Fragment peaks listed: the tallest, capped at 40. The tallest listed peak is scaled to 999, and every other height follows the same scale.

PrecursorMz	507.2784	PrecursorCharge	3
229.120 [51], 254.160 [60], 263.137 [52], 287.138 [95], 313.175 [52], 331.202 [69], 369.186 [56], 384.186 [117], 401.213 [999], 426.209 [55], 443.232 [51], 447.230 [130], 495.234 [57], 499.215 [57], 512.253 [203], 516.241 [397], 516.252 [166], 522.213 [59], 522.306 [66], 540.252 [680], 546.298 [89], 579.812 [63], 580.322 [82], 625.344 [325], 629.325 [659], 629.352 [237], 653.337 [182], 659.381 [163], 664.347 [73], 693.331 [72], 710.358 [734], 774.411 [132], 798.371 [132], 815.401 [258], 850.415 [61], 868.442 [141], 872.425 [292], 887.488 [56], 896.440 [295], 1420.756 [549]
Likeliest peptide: VYVDRIDIVGNTR
Estimated probability: 99%
Other candidates: none close
PTMs: none
Monoisotopic mass: 1518.8154 Da
Precursor mass error: -1.4 ppm
Share of listed intensity explained: 20%
Backbone bonds with an ion: 9 of 12
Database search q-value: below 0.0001
Protein's organism: Caulobacter vibrioides
Neutral mass: 1518.813 Da
Residues the ladder does not order: G10-R13
Peak labels: y4 = 447.230, y5 = 546.298, y6 = 659.381, y7 = 774.411, y8 = 887.488, y9 2+ = 522.306, y10 2+ = 579.812, y11 2+ = 629.352, y12 = 1420.756, b2 = 263.137, b12-H2O 2+ = 664.347

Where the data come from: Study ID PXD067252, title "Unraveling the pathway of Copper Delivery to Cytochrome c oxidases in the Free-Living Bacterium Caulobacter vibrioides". The material is from Caulobacter vibrioides NA1000. Experimental condition: strain: NA1000; material: whole cells. Proteolysis: trypsin. Measured on timsTOF Pro.